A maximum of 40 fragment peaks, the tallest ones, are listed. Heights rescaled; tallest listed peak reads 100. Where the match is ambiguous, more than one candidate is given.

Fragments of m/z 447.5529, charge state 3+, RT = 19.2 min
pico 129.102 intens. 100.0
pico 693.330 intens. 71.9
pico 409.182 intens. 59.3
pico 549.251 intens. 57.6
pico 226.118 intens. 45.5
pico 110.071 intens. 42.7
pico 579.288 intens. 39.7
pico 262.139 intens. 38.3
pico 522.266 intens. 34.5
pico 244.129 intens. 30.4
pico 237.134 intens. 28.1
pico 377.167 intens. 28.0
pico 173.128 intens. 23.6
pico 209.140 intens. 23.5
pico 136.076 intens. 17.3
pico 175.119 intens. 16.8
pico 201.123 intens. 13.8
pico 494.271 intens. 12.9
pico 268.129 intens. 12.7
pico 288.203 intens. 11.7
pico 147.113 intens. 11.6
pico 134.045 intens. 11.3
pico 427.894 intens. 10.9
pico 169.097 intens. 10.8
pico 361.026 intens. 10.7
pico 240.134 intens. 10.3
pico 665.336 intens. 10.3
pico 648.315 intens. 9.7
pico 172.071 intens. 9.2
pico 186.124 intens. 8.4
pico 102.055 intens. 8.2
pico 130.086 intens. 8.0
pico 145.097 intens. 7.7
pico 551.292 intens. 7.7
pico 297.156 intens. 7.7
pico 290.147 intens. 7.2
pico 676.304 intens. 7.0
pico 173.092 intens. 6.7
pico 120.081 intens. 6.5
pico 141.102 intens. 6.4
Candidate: HVGDLGNVTADKD
ID confidence: high
Mass error: +0.0 ppm; Backbone bonds with an ion: 9 of 12; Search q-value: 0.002; Source protein: Superoxide dismutase [Cu-Zn] (SOD1, P00441); Cleavage: one end was not made by the enzyme
Labelled peaks: y1 134.045 | y2 262.139 | y3 377.167 | y5 549.251 | y6 648.315 | b2 237.134 | b4 409.182 | b5 522.266 | b6 579.288 | b6²⁺ 290.147 | b7 693.330 | y2-H2O 244.129 | b7-NH3 676.304 | a2 209.140 | a5 494.271 | a6 551.292 | a7 665.336 | int. TA-CO 145.097 | int. GN 172.071 | int. TA 173.092 | int. VT-CO 173.128 | int. VT 201.123 | H immonium 110.071

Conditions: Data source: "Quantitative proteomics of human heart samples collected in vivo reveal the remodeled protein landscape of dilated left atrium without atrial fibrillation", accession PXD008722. organism=Homo sapiens. The sample: material: right atrium biopsy; clinical group: mitral valve regurgitation; fraction: 2. Proteins were proteolysed with trypsin. MS instrument: Q Exactive | fragmentation: HCD.